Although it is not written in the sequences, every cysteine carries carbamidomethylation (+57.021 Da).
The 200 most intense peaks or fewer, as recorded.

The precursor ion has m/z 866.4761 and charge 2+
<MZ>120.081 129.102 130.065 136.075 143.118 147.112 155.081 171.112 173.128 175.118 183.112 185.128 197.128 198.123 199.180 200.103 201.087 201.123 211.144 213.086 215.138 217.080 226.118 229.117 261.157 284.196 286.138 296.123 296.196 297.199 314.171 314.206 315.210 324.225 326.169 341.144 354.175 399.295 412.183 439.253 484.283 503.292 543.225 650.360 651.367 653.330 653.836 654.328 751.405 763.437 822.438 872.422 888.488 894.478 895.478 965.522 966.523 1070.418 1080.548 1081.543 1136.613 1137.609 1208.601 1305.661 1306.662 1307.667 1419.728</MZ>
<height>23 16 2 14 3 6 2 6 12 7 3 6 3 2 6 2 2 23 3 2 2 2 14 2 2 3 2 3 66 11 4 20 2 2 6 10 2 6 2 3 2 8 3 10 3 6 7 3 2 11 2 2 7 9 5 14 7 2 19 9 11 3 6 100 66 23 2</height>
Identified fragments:
175.118: y1
503.292: y5
650.360: y6
763.437: y7
894.478: y8
965.522: y9
1080.548: y10
1208.601: y11
1305.661: y12
653.330: y12 2+
201.123: b2
314.206: b3
183.112: b2-H2O
296.196: b3-H2O
173.128: a2
197.128: TL-H2O internal
198.123: PQ-CO internal
211.144: IP internal
215.138: TL internal
226.118: PQ internal
261.157: LF internal
324.225: IIP internal
341.144: PQD internal
412.183: PQDA internal
120.081: Imm-F
297.199: b3-H2O isotope
315.210: b3 isotope
651.367: y6 isotope
653.836: y12 2+ isotope
895.478: y8 isotope
966.523: y9 isotope
1081.543: y10 isotope
1306.662: y12 isotope
1307.667: y12 2nd isotope
Candidate peptides:
1. LSIIPQDAMLFGGTLR (prob. 0.99)
Mods: none
Molecular formula: C78H130N20O22S
Bonds covered: 11 of 15
Observed mass: 1730.938 Da
Order not fixed by the main ion series: L1-S2, G12-L15

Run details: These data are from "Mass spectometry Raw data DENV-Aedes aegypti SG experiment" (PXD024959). The study covers Aedes aegypti and Dengue virus. Peptides were generated by digestion with trypsin.